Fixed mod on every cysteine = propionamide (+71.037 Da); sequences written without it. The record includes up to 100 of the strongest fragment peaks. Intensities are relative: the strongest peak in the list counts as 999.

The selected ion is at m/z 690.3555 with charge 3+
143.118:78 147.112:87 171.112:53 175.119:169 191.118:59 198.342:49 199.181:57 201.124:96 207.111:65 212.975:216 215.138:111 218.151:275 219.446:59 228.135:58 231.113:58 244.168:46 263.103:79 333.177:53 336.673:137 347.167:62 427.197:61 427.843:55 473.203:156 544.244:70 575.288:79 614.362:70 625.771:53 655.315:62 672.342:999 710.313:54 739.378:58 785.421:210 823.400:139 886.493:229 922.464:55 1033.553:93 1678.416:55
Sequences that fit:
1) FAQYAEIVNFTLPNGTQR: confident
Modifications: none | Elemental formula: C94H141N25O28 | Theoretical neutral mass: 2068.0378 Da | Explained intensity: 51% | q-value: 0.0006 | Source protein: V-type proton ATPase subunit B, kidney isoform (ATP6V1B1, P31407) | Protein positions: 59-76 | Protein's organism: Bos taurus | Observed mass: 2068.045 Da | Residues the ladder does not order: F1-Q3, Y4-E6, F10-T11, N14-Q17
Interpreted peaks:
| m/z | ion |
|---|---|
| 175.119 | y1+ |
| 191.118 | a2+ |
| 215.138 | int TL |
| 336.673 | y6++ |
| 347.167 | b3+ |
| 575.288 | y5+ |
| 655.315 | y6-NH3+ |
| 672.342 | y6+ |
| 710.313 | b6+ |
| 785.421 | y7+ |
| 823.400 | b7+ |
| 922.464 | b8+ |
| 1033.553 | y9+ |

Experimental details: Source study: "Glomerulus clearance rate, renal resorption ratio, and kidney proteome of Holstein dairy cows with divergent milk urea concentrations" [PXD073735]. The sample was prepared from Bos taurus. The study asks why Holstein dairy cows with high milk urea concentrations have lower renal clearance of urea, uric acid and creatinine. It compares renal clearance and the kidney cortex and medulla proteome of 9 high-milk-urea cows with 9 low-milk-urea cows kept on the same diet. Digestion enzyme: trypsin. Instrument: Q Exactive HF.